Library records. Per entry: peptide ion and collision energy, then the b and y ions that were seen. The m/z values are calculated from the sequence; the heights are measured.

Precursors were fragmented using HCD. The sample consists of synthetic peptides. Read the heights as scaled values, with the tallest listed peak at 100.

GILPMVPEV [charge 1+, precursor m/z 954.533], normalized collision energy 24
• 284.197 → 1 = b3
• 344.182 → 21 = y3
• 381.250 → 1 = b4
• 443.250 → 4 = y4
• 512.290 → 5 = b5
• 611.359 → 100 = b6
• 671.343 → 31 = y6
• 708.411 → 1 = b7
• 784.427 → 6 = y7
• 837.454 → 2 = b8

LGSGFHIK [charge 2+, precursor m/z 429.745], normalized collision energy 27
• 147.113 → 7 = y1
• 171.113 → 20 = b2
• 258.145 → 2 = b3
• 260.197 → 6 = y2
• 301.176 → 1 = y5++
• 344.692 → 12 = y6++
• 373.203 → 10 = y7++
• 397.256 → 8 = y3
• 544.324 → 4 = y4
• 599.294 → 17 = b6
• 601.346 → 13 = y5
• 688.378 → 40 = y6
• 712.378 → 2 = b7
• 745.399 → 100 = y7

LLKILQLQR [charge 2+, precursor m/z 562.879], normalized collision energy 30
• 175.119 → 8 = y1
• 227.175 → 12 = b2
• 303.178 → 5 = y2
• 355.270 → 12 = b3
• 416.262 → 10 = y3
• 449.795 → 100 = y7++
• 468.354 → 25 = b4
• 506.337 → 25 = y8++
• 544.320 → 24 = y4
• 581.438 → 5 = b5
• 657.404 → 80 = y5
• 709.497 → 1 = b6
• 770.488 → 79 = y6
• 898.583 → 47 = y7
• 1011.667 → 2 = y8

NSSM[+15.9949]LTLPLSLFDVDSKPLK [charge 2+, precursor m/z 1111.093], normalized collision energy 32
• 147.113 → 4 = y1
• 202.082 → 9 = b2
• 260.197 → 2 = y2
• 289.114 → 4 = b3
• 357.250 → 24 = y3
• 436.150 → 16 = b4
• 485.345 → 5 = y4
• 549.234 → 9 = b5
• 572.377 → 18 = y5
• 650.281 → 10 = b6
• 687.404 → 10 = y6
• 729.914 → 4 = y13++
• 763.365 → 7 = b7
• 786.472 → 12 = y7
• 901.499 → 8 = y8
• 967.039 → 2 = y17++
• 1048.567 → 9 = y9
• 1161.651 → 7 = y10
• 1248.683 → 15 = y11
• 1361.767 → 6 = y12
• 1458.820 → 100 = y13
• 1571.904 → 16 = y14
• 1672.952 → 13 = y15
• 1786.036 → 5 = y16

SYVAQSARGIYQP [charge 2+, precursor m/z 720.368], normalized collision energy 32
• 116.071 → 61 = y1
• 244.129 → 5 = y2
• 251.103 → 100 = b2
• 350.171 → 44 = b3
• 407.193 → 2 = y3
• 421.208 → 10 = b4
• 460.733 → 6 = b9++
• 549.267 → 2 = b5
• 636.299 → 1 = b6
• 733.399 → 5 = y6
• 804.436 → 7 = y7
• 863.437 → 8 = b8
• 891.468 → 24 = y8
• 920.458 → 16 = b9
• 1019.527 → 23 = y9
• 1033.542 → 43 = b10
• 1090.564 → 40 = y10
• 1189.632 → 12 = y11
• 1196.606 → 45 = b11
• 1324.664 → 33 = b12

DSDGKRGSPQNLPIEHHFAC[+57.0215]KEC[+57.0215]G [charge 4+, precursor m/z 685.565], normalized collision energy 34
• 203.066 → 27 = b2
• 236.070 → 79 = y2
• 318.093 → 5 = b3
• 365.113 → 11 = y3
• 402.186 → 6 = b8++
• 450.712 → 10 = b9++
• 493.208 → 26 = y4
• 495.552 → 15 = y12+++
• 504.705 → 40 = y8++
• 514.741 → 28 = b10++
• 533.247 → 5 = y13+++
• 571.763 → 51 = b11++
• 573.234 → 20 = y9++
• 623.638 → 5 = b17+++
• 628.305 → 32 = b12++
• 637.756 → 9 = y10++
• 646.298 → 2 = y16+++
• 653.238 → 19 = y5
• 659.311 → 6 = b6
• 676.831 → 16 = b13++
• 694.298 → 10 = y11++
• 716.332 → 3 = b7
• 724.275 → 27 = y6
• 733.373 → 9 = b14++
• 742.824 → 100 = y12++
• 797.895 → 9 = b15++
• 799.366 → 12 = y13++
• 803.364 → 20 = b8
• 846.397 → 3 = y22+++
• 856.388 → 8 = y14++
• 866.424 → 15 = b16++
• 871.344 → 28 = y7
• 900.417 → 5 = b9
• 1008.403 → 17 = y8
• 1028.476 → 9 = b10
• 1142.518 → 9 = b11
• 1145.462 → 6 = y9
• 1255.603 → 7 = b12

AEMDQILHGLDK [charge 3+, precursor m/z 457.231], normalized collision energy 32
• 147.113 → 36 = y1
• 201.087 → 99 = b2
• 262.140 → 38 = y2
• 285.156 → 12 = y5++
• 332.127 → 2 = b3
• 341.698 → 6 = y6++
• 375.224 → 12 = y3
• 398.240 → 7 = y7++
• 432.245 → 79 = y4
• 447.154 → 1 = b4
• 462.269 → 9 = y8++
• 519.783 → 39 = y9++
• 569.304 → 94 = y5
• 585.303 → 35 = y10++
• 649.824 → 4 = y11++
• 682.388 → 100 = y6
• 795.472 → 54 = y7
• 923.531 → 15 = y8
• 1038.558 → 33 = y9

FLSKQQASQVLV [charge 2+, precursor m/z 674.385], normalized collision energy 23
• 231.170 → 33 = y2
• 261.160 → 13 = b2
• 330.239 → 6 = y3
• 348.192 → 3 = b3
• 458.297 → 2 = y4
• 476.287 → 3 = b4
• 509.769 → 46 = b9++
• 559.304 → 100 = b10++
• 604.345 → 6 = b5
• 615.846 → 39 = b11++
• 732.404 → 9 = b6
• 803.441 → 17 = b7
• 872.484 → 3 = y8
• 890.473 → 9 = b8
• 1018.532 → 29 = b9
• 1087.611 → 15 = y10
• 1117.600 → 44 = b10

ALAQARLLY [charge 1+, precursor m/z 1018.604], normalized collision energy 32
• 185.128 → 27 = b2
• 256.166 → 17 = b3
• 384.224 → 29 = b4
• 455.261 → 21 = b5
• 564.350 → 13 = y4
• 611.362 → 100 = b6
• 724.446 → 34 = b7
• 837.531 → 43 = b8

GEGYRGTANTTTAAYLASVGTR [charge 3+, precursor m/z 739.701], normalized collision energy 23
• 276.167 → 7 = y2
• 333.188 → 33 = y3
• 432.257 → 20 = y4
• 519.289 → 60 = y5
• 590.326 → 100 = y6
• 605.278 → 7 = b12++
• 640.797 → 27 = b13++
• 676.315 → 53 = b14++
• 703.410 → 67 = y7
• 757.847 → 53 = b15++
• 792.363 → 7 = b8
• 814.389 → 27 = b16++
• 849.908 → 20 = b17++
• 866.473 → 87 = y8
• 893.424 → 13 = b18++
• 937.510 → 60 = y9
• 1007.454 → 13 = b10
• 1008.547 → 33 = y10
• 1108.502 → 13 = b11
• 1109.595 → 20 = y11
• 1351.624 → 13 = b14

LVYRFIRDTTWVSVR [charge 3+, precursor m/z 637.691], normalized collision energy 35
• 175.119 → 100 = y1
• 213.160 → 18 = b2
• 274.187 → 6 = y2
• 361.219 → 24 = y3
• 460.288 → 16 = y4
• 474.793 → 8 = b7++
• 532.306 → 37 = b8++
• 560.299 → 6 = y9++
• 616.841 → 6 = y10++
• 633.354 → 14 = b10++
• 646.367 → 25 = y5
• 690.375 → 20 = y11++
• 726.393 → 24 = b11++
• 747.415 → 24 = y6
• 775.928 → 14 = b12++
• 819.444 → 41 = b13++
• 848.462 → 22 = y7
• 868.978 → 14 = b14++
• 963.489 → 12 = y8